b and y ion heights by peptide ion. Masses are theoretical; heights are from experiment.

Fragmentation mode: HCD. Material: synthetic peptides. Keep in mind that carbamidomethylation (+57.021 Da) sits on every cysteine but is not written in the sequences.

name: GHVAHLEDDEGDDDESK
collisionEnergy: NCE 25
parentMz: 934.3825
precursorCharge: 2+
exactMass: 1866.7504
mass_to_charge: [147.113, 195.088, 234.145, 294.156, 363.187, 365.193, 478.214, 502.252, 593.241, 615.336, 695.779, 708.268, 744.379, 752.290, 753.292, 765.290, 787.808, 817.814, 837.342, 859.406, 861.330, 894.332, 905.872, 974.433, 1009.359, 1103.475, 1124.386, 1253.429, 1275.524, 1366.513, 1390.551, 1503.572, 1505.578, 1574.609, 1634.620, 1673.677, 1721.652]
relInt: [110, 550, 500, 1000, 300, 580, 400, 590, 410, 710, 80, 60, 290, 170, 180, 290, 190, 330, 800, 470, 430, 550, 90, 470, 510, 190, 260, 610, 370, 730, 270, 860, 280, 590, 460, 190, 70]
ann: ["y1+", "b2+", "y2+", "b3+", "y3+", "b4+", "y4+", "b5+", "y5+", "b6+", "b13++", "y6+", "b7+", "y13++", "b14++", "y7+", "y14++", "b15++", "y15++", "b8+", "b16++", "y8+", "y16++", "b9+", "y9+", "b10+", "y10+", "y11+", "b12+", "y12+", "b13+", "y13+", "b14+", "y14+", "b15+", "y15+", "b16+"]

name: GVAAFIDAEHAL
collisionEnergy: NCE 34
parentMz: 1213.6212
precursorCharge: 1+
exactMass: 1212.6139
mass_to_charge: [157.097, 228.134, 299.171, 340.198, 446.240, 469.241, 540.278, 559.324, 655.305, 674.351, 745.388, 768.389, 874.430, 1011.489, 1082.526]
relInt: [110, 480, 520, 1000, 430, 150, 220, 140, 280, 80, 100, 120, 70, 400, 210]
ann: ["b2+", "b3+", "b4+", "y3+", "b5+", "y4+", "y5+", "b6+", "y6+", "b7+", "b8+", "y7+", "b9+", "b10+", "b11+"]

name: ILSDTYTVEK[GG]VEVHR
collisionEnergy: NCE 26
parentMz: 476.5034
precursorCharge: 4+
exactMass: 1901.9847
mass_to_charge: [175.119, 227.175, 312.178, 370.540, 404.223, 411.246, 441.251, 458.577, 505.773, 530.282, 540.289, 555.307, 559.613, 597.307, 605.831, 687.362, 693.345, 737.886, 795.400, 796.414, 838.916, 881.495, 1010.538]
relInt: [130, 290, 150, 90, 140, 110, 180, 50, 460, 170, 240, 670, 100, 180, 1000, 470, 60, 530, 380, 100, 400, 60, 90]
ann: ["y1+", "b2+", "y2+", "y8+++", "y9+++", "y3+", "y6++", "y10+++", "y7++", "b5+", "y4+", "y8++", "y13+++", "y14+++", "y9++", "y10++", "b6+", "y11++", "y12++", "b13++", "y13++", "y6+", "y7+"]

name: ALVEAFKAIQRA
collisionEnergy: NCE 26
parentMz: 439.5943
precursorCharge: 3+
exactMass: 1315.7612
mass_to_charge: [185.128, 284.197, 343.719, 374.215, 417.253, 452.772, 487.299, 517.293, 558.336, 566.827, 623.369, 686.431, 833.499, 904.536]
relInt: [160, 20, 40, 40, 70, 200, 70, 390, 200, 1000, 110, 90, 50, 50]
ann: ["b2+", "b3+", "y6++", "y3+", "y7++", "y8++", "y4+", "y9++", "y5+", "y10++", "y11++", "y6+", "y7+", "y8+"]

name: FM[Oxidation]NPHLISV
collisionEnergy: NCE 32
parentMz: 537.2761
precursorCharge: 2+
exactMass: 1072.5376
mass_to_charge: [118.086, 205.118, 295.111, 318.202, 322.136, 378.679, 409.154, 435.221, 463.742, 478.737, 506.207, 568.345, 643.266, 665.398, 756.350, 779.441, 869.434, 926.476, 956.466]
relInt: [270, 1000, 370, 50, 540, 490, 120, 80, 20, 40, 30, 300, 730, 250, 550, 180, 260, 130, 70]
ann: ["y1+", "y2+", "b2+", "y3+", "b5++", "b6++", "b3+", "b7++", "y8++", "b8++", "b4+", "y5+", "b5+", "y6+", "b6+", "y7+", "b7+", "y8+", "b8+"]

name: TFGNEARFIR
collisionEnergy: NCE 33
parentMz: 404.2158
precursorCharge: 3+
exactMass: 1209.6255
mass_to_charge: [175.119, 249.123, 288.203, 331.708, 435.271, 453.251, 481.762, 555.296]
relInt: [720, 40, 290, 150, 130, 60, 1000, 380]
ann: ["y1+", "b2+", "y2+", "y5++", "y3+", "y7++", "y8++", "y9++"]

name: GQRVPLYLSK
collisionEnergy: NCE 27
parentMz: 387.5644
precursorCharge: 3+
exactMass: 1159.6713
mass_to_charge: [147.113, 171.598, 174.118, 186.087, 221.132, 234.145, 269.658, 326.200, 342.188, 347.229, 360.718, 407.732, 410.252, 441.257, 488.303, 510.292, 538.310, 552.332, 623.376, 651.394, 720.429, 814.457]
relInt: [180, 130, 10, 40, 50, 810, 850, 120, 440, 510, 170, 20, 30, 410, 150, 1000, 10, 60, 280, 320, 250, 50]
ann: ["y1+", "b3++", "y3++", "b2+", "b4++", "y2+", "b5++", "b6++", "b3+", "y3+", "y6++", "b7++", "y7++", "b4+", "y8++", "y4+", "b5+", "y9++", "y5+", "b6+", "y6+", "b7+"]

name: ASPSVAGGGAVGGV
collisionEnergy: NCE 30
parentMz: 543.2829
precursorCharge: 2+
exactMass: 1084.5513
mass_to_charge: [118.086, 159.076, 175.108, 232.129, 256.129, 331.198, 343.161, 402.235, 442.230, 459.256, 513.267, 516.278, 573.299, 644.336, 684.331, 755.368, 854.437, 911.458, 968.480]
relInt: [1000, 150, 760, 820, 50, 470, 130, 70, 200, 90, 180, 70, 280, 450, 130, 340, 200, 100, 140]
ann: ["y1+", "b2+", "y2+", "y3+", "b3+", "y4+", "b4+", "y5+", "b5+", "y6+", "b6+", "y7+", "y8+", "y9+", "b9+", "b10+", "b11+", "b12+", "b13+"]

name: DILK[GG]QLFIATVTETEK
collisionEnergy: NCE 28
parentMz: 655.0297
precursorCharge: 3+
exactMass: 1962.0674
mass_to_charge: [147.113, 229.118, 342.202, 377.203, 404.208, 413.245, 486.779, 506.246, 543.321, 584.340, 607.293, 706.362, 712.399, 807.409, 811.443, 825.483, 867.985, 878.447, 972.551, 991.531, 1085.635, 1138.599]
relInt: [100, 450, 120, 80, 60, 50, 100, 130, 50, 130, 700, 380, 110, 740, 520, 230, 520, 1000, 430, 340, 130, 90]
ann: ["y1+", "b2+", "b3+", "y3+", "y7++", "b6++", "b7++", "y4+", "b8++", "b4+", "y5+", "y6+", "b5+", "y7+", "y13++", "b6+", "y14++", "y8+", "b7+", "y9+", "b8+", "y10+"]